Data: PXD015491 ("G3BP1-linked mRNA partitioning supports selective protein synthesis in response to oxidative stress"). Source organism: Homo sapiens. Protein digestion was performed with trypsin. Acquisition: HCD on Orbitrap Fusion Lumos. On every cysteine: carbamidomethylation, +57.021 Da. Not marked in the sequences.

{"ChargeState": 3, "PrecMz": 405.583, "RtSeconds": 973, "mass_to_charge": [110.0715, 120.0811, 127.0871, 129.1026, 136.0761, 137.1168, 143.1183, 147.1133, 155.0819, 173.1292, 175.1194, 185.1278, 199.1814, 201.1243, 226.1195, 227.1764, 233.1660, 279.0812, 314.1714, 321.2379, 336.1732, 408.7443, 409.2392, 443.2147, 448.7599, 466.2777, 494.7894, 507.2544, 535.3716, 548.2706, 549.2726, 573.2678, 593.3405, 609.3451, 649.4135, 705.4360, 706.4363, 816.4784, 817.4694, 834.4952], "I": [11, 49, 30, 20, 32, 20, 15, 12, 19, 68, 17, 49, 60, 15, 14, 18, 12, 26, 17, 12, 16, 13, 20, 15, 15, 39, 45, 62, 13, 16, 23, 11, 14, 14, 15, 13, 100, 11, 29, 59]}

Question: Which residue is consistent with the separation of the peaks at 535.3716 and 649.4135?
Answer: The interval measures 114.0419 and matches asparagine (N), residue mass 114.0429.

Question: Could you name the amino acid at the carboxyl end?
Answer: Arginine (R)

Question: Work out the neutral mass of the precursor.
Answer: 1213.727 Da, obtained as 3 × (m/z − 1.00728).

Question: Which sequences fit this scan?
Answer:
#1 ILGPQGNTIK[Label:13C(6)15N(2)]R[Label:13C(6)15N(4)] (prob. 0.99)

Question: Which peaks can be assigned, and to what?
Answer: 127.0871 [internal GP-CO]; 155.0819 [internal GP]; 185.1278 [y1]; 199.1814 [a2]; 226.1195 [internal PQ]; 227.1764 [b2]; 321.2379 [y2]; 408.7443 [y7-H2O++]; 409.2392 [y7-NH3++]; 466.2777 [y8++]; 494.7894 [y9++]; 535.3716 [y4]; 649.4135 [y5]; 706.4363 [y6]; 816.4784 [y7-H2O]; 817.4694 [y7-NH3]; 834.4952 [y7]